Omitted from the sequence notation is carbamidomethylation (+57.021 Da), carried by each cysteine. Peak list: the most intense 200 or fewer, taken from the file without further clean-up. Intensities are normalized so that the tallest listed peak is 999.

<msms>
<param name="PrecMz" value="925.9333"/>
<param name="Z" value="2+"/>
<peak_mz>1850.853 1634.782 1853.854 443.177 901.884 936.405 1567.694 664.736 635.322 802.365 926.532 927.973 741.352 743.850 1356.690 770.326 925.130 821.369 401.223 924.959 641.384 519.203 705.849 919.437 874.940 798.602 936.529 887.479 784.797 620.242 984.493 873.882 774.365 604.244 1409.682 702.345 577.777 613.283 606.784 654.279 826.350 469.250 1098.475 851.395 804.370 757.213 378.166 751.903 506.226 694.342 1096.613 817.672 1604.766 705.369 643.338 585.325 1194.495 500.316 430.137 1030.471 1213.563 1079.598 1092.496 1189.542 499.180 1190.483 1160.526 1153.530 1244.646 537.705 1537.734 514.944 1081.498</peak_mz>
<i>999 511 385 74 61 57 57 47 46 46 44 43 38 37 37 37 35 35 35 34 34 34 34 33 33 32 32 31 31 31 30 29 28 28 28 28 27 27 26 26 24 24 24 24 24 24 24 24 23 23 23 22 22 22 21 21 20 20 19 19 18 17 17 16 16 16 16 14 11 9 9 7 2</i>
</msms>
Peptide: SEPEPVYIDEGK(hib)MDR
Confidence: fairly high
Modified residues: hydroxyisobutyrylation on K12
Chemical formula: C79H123N19O30S
Precursor error: +6.3 ppm
Share of listed intensity explained: 49%
Protein match: Signal transducing adapter molecule 2 (Stam2, O88811)
Protein positions: 285-299
Residues whose order the peaks leave open: S1-E2, P5-V6, E10-G11, K12-R15
Fragment assignments:
443.177,b4
606.784,y9++
635.322,y4
774.365,a7
802.365,b7
804.370,y6-NH3
821.369,y6
873.882,y14-NH3++
936.405,y7
1030.471,b9
1537.734,y12
1634.782,y13
1850.853,parent

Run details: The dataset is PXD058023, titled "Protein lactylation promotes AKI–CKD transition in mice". Source species: Mus musculus. Proteolysis was carried out with trypsin. Data were collected on timsTOF Pro. Fragments with a clear isotope pattern were recalculated as singly charged ions.